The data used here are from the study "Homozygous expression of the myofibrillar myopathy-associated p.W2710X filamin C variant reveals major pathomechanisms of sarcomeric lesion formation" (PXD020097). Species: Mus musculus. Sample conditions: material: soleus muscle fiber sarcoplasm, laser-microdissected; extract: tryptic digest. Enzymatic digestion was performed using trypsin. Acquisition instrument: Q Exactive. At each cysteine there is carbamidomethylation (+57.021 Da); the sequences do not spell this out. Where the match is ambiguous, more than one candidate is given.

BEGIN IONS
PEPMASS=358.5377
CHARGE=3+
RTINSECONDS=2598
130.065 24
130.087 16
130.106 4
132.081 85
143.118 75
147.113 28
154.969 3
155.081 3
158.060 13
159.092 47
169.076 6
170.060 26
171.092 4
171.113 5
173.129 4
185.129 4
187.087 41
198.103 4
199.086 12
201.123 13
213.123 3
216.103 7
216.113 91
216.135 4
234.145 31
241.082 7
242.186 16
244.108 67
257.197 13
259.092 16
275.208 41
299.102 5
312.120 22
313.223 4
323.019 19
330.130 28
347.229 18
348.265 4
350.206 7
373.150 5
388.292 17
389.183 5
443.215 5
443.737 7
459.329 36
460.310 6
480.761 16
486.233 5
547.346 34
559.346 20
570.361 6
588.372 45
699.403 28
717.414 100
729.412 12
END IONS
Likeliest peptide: LGWEEALKK
Conf.: 99%
Formula: C50H80N12O14
Explained intensity: 65%
Cleavages seen: 8 of 8
From protein: Nebulin (Neb, A0A571BF58)
Residues: 2269-2277
Organism: Mus musculus
Order taken from the database: none
Ion assignments: 147.113: y1 | 275.208: y2 | 388.292: y3 | 459.329: y4 | 588.372: y5 | 717.414: y6 | 480.761: y8(2+) | 171.113: b2 | 486.233: b4 | 130.087: y1-17 | 257.197: y2-18 | 570.361: y5-18 | 699.403: y6-18 | 350.206: y6-18(2+) | 443.737: y7-17(2+) | 143.118: a2 | 185.129: internal AL | 216.113: internal GW-28 | 241.082: internal EE-18 | 242.186: internal LK | 244.108: internal GW | 259.092: internal EE | 312.120: internal EEA-18 | 313.223: internal ALK | 330.130: internal EEA | 373.150: internal GWE | 443.215: internal EEAL | 159.092: Imm-W